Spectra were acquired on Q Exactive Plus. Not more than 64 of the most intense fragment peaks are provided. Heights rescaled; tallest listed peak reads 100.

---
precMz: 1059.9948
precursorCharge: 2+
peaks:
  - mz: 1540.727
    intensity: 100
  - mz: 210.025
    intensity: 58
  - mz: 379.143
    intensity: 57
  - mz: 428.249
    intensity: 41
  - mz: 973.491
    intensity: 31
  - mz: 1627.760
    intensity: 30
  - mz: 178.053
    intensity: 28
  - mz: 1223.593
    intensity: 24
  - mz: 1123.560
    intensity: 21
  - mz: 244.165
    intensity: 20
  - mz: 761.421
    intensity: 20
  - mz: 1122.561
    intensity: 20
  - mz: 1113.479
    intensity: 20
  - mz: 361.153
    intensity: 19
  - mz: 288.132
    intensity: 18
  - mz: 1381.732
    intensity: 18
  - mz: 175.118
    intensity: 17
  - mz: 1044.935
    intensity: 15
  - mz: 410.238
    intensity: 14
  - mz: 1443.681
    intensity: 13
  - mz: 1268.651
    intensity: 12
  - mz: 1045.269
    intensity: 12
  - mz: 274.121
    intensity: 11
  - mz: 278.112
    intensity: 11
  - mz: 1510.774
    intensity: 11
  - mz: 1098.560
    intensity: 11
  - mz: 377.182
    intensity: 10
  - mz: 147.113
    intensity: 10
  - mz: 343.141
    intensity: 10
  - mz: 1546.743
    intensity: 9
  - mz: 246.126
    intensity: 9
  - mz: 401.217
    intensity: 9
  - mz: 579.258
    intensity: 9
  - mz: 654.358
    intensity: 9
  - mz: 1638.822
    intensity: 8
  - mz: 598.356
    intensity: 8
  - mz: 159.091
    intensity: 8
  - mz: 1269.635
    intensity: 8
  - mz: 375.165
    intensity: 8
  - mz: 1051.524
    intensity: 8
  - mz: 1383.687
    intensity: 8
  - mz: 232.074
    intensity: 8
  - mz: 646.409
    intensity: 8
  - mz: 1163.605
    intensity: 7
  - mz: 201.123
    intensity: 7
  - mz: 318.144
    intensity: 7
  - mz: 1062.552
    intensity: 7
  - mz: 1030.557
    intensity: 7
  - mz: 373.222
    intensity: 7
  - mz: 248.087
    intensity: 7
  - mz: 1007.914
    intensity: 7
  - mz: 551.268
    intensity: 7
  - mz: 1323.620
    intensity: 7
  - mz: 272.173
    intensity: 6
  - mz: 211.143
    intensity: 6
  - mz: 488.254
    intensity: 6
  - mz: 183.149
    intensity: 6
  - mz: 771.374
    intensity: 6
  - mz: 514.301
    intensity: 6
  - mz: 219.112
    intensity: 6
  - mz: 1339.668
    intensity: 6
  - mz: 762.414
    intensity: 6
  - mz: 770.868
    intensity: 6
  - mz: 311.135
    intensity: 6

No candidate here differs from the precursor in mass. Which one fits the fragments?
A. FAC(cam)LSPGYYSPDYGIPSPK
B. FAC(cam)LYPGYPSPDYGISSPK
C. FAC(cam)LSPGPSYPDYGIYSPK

Best fit: A

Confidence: very strong, 99%
Matched peaks:
1540.727 → y14
379.143 → b3
428.249 → y4
973.491 → y9
1627.760 → y15
1223.593 → y11
244.165 → y2
761.421 → y7
361.153 → int(C(cam)LS)
410.238 → y4-H2O
1443.681 → y13
274.121 → int(C(cam)L)
147.113 → y1
343.141 → int(C(cam)LS-H2O)
246.126 → int(C(cam)L-CO)
579.258 → b5
598.356 → y6
232.074 → int(AC(cam))
201.123 → int(LS)
318.144 → int(PGY)
551.268 → a5
211.143 → int(IP)
183.149 → int(IP-CO)
771.374 → y14++ 13C
219.112 → b2
762.414 → y7 13C
770.868 → y14++